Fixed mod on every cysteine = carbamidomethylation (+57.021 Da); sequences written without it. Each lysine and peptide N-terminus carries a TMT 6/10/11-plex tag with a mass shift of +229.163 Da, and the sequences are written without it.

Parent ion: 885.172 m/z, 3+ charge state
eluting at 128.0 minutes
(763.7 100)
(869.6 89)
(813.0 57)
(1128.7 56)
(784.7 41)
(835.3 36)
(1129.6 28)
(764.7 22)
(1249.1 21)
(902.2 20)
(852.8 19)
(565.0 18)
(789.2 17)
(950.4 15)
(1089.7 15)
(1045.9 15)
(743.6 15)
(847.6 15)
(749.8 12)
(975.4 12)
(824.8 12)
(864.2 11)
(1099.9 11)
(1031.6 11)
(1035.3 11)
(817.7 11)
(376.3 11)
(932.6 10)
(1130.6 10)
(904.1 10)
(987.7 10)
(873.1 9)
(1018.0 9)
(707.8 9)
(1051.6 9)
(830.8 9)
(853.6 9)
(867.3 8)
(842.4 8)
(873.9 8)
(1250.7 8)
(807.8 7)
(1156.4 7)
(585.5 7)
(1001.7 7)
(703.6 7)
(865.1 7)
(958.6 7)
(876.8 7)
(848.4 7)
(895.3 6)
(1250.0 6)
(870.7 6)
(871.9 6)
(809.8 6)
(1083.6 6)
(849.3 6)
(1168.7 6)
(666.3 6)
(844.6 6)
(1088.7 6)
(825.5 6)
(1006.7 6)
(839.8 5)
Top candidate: LLEGLSYYKPPSPSSAEK
How sure: 99%
PTMs: only the fixed ones
Molecular formula: C114[13C]12H200N23[15N]3O35
Theoretical neutral mass: 2652.4983 Da
Intensity explained: 34%
Bonds covered: 10 of 17
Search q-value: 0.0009
Protein match: Nucleoporin NUP188 (NUP188, Q5SRE5)
Residues: 43-60
Measured neutral mass: 2652.494 Da
Interpreted peaks: 376.3 -> y(1) | 565.0 -> y(9)++ | 585.5 -> b(3) | 743.6 -> y(10)++ | 763.7 -> b(9)++ | 847.6 -> y(6) | 848.4 -> y(6) 13C | 904.1 -> b(12)++ | 950.4 -> y(13)++ | 1006.7 -> y(14)++ | 1031.6 -> y(8) | 1035.3 -> y(15)++ | 1099.9 -> y(16)++ | 1128.7 -> y(9) | 1129.6 -> y(9) 13C | 1156.4 -> y(17)++ | 1168.7 -> b(8)

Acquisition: The biological source of the sample is Homo sapiens. Protease for the digest: trypsin. MS instrument: Orbitrap Fusion | fragmentation: CID. Fragments were measured at unit resolution, so match them within 0.5 m/z.